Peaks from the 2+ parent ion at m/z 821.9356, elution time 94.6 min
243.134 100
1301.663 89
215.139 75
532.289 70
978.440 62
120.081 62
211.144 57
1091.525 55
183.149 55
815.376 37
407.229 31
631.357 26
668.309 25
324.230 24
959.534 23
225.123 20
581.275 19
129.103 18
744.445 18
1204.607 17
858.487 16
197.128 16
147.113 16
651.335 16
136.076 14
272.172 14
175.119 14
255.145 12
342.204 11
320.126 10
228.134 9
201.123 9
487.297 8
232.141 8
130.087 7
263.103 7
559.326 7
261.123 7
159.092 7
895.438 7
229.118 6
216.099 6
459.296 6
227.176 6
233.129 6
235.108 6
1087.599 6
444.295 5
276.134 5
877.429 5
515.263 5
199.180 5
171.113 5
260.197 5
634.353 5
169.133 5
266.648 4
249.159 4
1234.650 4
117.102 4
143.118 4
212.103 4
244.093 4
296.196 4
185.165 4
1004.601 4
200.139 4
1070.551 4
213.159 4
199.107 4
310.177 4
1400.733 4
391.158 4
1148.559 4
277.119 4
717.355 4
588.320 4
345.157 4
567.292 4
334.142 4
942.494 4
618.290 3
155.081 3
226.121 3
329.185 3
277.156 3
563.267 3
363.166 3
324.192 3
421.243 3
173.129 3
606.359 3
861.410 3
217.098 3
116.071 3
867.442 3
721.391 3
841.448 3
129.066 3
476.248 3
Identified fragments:
mz,ion
147.113,y1 +K
310.177,y2 +Y
407.229,y3 +P
581.275,y4 +C[Propionamide]
668.309,y5 +S
815.376,y6 +F
978.440,y7 +Y
1091.525,y8 +L
1204.607,y9 +L
1301.663,y10 +P
651.335,y10^2
1400.733,y11 +V
243.134,b2 +EL
342.204,b3 +V
129.103,y1-H2O
130.087,y1-NH3
563.267,y4-H2O
225.123,b2-H2O
324.192,b3-H2O
421.243,b4-H2O
215.139,a2
169.133,VP-CO internal
183.149,PL-CO internal
185.165,LV-CO internal
197.128,VP internal
199.180,LL-CO internal
211.144,PL internal
213.159,LV internal
217.098,FS-H2O internal
227.176,LL internal
233.129,PY-CO internal
235.108,FS internal
249.159,LY-CO internal
261.123,PY internal
277.156,LY internal
324.230,PLL internal
721.391,PLLYFS internal
120.081,imm. F
136.076,imm. Y
Rank 1: ELVPLLYFSC[Propionamide]PYK
Posterior probability: 90%
Next best: none close
Mods: propionamide on C10 | Formula: C80H119N15O20S | Calculated monoisotopic mass: 1641.8477 Da | Precursor error: +5.5 ppm | Source protein: Protein virilizer homolog (VIRMA, Q69YN4) | Organism: Homo sapiens | Observed mass: 1641.857 Da | Order not fixed by the main ion series: E1-L2

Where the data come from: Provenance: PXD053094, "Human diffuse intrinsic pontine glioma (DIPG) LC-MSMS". The sample originates from Homo sapiens. Protein cleavage by trypsin. The instrument was Q Exactive HF, and the fragmentation method was HCD.